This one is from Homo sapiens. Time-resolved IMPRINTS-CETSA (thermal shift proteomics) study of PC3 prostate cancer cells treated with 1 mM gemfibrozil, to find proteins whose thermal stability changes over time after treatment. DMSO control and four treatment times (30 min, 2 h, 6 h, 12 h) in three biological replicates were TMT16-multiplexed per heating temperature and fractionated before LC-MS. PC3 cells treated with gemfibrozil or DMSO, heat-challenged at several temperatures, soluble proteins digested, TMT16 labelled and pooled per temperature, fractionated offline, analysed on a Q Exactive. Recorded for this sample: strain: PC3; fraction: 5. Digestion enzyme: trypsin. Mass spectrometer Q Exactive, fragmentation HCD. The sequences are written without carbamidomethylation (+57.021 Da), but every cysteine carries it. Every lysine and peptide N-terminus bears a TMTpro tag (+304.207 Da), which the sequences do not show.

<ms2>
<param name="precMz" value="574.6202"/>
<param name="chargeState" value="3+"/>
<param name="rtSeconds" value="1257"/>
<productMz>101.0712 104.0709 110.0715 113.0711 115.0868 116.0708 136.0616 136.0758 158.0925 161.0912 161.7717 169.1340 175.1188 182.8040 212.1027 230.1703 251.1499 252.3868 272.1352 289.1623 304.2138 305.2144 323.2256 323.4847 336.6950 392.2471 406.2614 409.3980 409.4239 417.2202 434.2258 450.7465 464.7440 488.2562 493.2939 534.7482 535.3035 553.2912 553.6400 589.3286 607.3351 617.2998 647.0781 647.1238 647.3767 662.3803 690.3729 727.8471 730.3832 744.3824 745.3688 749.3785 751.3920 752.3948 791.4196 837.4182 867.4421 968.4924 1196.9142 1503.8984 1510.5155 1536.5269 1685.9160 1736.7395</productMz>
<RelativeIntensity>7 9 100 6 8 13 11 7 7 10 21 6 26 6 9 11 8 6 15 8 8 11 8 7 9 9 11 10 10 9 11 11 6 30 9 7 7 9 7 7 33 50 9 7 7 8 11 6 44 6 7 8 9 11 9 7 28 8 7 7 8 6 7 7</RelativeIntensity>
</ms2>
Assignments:
- 175.1188: y1 +R
- 289.1623: y2 +N
- 417.2202: y3 +Q
- 488.2562: y4 +A
- 617.2998: y5 +E
- 730.3832: y6 +L
- 867.4421: y7 +H
- 434.2258: y7^2
- 968.4924: y8 +T
- 406.2614: b1 +T
- 493.2939: b2 +S
- 607.3351: b3 +N
- 158.0925: y1-17
- 272.1352: y2-17
- 589.3286: b3-18
- 690.3729: b4-64
- 791.4196: b5-64
- 553.2912: p-64^3
- 251.1499: int. HL
- 101.0712: immonium Q
- 110.0715: immonium H
- 305.2144: intact tag
Proposed peptide: TSNM[Oxidation]THLEAQNR, fairly confident
Mods: oxidation on M4
Chemical formula: C63[13C]7H117N21[15N]2O25S
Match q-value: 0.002
Protein match: PDZ and LIM domain protein 1 (PDLIM1, O00151)
Organism: Homo sapiens
Measured neutral mass: 1720.839 Da